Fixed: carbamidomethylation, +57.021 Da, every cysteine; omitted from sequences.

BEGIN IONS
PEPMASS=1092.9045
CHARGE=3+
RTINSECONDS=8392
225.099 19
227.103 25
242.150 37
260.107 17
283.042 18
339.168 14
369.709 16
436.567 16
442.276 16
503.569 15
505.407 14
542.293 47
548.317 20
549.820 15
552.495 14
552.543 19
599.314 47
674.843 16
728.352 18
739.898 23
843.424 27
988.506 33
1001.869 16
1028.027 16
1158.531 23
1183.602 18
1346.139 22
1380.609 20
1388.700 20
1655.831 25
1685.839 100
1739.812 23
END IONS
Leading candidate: LQNSEGKPVNLQGLLPEAGETLFLEGPPGSGK - highly likely, 90%
PTMs: none | Formula: C145H234N38O48 | Mass error: -3.7 ppm | Bonds covered: 8 of 31
Interpreted peaks: 227.103 -> PE internal; 242.150 -> b2; 339.168 -> b3-NH3; 542.293 -> y6; 599.314 -> y7; 674.843 -> b13-NH3++; 728.352 -> y8; 739.898 -> b14++; 843.424 -> y17++; 988.506 -> y10; 1388.700 -> y14; 1685.839 -> y17

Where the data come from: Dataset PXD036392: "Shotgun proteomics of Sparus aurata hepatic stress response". Sampled organism(s): Sparus aurata. Experimental condition: material: liver; trial: net handling; time: 45 days. Enzyme used for proteolysis: trypsin. Acquisition instrument: Q Exactive.